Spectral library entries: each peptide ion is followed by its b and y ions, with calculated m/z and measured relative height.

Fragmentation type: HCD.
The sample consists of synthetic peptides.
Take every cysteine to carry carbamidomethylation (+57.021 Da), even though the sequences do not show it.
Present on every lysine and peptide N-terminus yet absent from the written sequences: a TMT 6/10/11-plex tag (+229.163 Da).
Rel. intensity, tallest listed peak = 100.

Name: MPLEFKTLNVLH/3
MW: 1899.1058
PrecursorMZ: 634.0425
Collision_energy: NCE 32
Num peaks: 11
156.077 100 y1
269.161 24 y2
361.211 18 b1
602.862 15 b6^2
653.386 12 b7^2
700.390 6 b4
709.928 9 b8^2
766.949 47 b9^2
770.458 6 y11^2
816.483 62 b10^2
873.025 53 b11^2

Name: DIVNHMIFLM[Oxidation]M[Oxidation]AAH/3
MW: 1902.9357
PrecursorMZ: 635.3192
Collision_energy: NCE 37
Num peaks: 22
156.077 62 y1
227.114 14 y2
298.151 5 y3
345.197 9 b1
404.729 92 b5^2
445.186 4 y4
458.281 15 b2
470.250 31 b6^2
526.792 26 b7^2
557.350 19 b3
592.222 3 y5
600.326 21 b8^2
656.868 10 b9^2
671.393 100 b4
705.306 2 y6
730.386 6 b10^2
808.451 13 b5
852.374 4 y7
939.492 3 b6
965.458 2 y8
1052.576 3 b7
1199.644 1 b8

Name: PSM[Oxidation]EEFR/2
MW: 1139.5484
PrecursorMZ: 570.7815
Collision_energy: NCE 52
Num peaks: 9
175.119 90 y1
322.187 100 y2
327.223 1 b1
414.255 30 b2
451.230 18 y3
561.290 5 b3
580.273 8 y4
690.333 3 b4
819.376 3 b5

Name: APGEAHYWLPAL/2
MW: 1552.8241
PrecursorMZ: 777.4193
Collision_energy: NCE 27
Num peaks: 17
300.192 39 y3
301.207 4 b1
396.714 9 b6^2
413.276 8 y4
478.245 33 b7^2
571.285 57 b8^2
584.324 2 b4
627.319 4 y11^2
627.827 100 b9^2
655.361 6 b5
676.353 6 b10^2
711.872 9 b11^2
792.420 7 b6
955.484 7 b7
1141.563 7 b8
1253.631 2 y11
1254.647 22 b9